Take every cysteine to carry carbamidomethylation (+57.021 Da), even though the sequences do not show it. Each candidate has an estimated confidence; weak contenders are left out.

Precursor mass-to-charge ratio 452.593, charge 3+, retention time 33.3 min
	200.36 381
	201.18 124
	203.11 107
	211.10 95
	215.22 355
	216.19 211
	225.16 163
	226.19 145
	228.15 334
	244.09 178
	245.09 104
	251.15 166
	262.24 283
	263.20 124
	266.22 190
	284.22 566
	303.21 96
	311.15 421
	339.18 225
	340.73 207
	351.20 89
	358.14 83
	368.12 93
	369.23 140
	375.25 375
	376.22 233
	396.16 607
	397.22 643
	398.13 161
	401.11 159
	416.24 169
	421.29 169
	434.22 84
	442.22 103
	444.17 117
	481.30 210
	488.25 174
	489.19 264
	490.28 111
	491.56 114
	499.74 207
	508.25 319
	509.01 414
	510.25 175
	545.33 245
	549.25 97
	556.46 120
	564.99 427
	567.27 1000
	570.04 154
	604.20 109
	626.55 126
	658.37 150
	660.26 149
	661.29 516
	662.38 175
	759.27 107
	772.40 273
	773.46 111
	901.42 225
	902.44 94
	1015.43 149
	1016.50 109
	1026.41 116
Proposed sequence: NIINENLEIKR (confidence 0.99)
Mods: none
Share of listed intensity explained: 26%
Bond coverage: 8 of 10
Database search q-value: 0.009
Taxon: Bacillus subtilis
Observed mass: 1354.757 Da
Ions assigned:
- b2-17, 211.10
- b2, 228.15
- y2, 303.21
- b6-18^2+, 340.73
- b7-18^2+, 397.22
- y3, 416.24
- y8^2+, 508.25
- y4, 545.33
- y9^2+, 564.99
- y5, 658.37
- y6, 772.40
- y6 iso1, 773.46
- y7, 901.42
- y7 iso1, 902.44
- y8, 1015.43
- y8 iso1, 1016.50

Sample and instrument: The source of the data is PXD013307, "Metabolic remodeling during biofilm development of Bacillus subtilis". organism=Bacillus subtilis subsp. subtilis NCIB 3610 = ATCC 6051 = DSM 10. Sample conditions: strain: NCIB 3610; material: pellicle biofilm cells; time: 32 h. The enzyme used for digestion was trypsin. Fragmented using HCD. Fragment masses are of low resolution, good to about 0.5 m/z.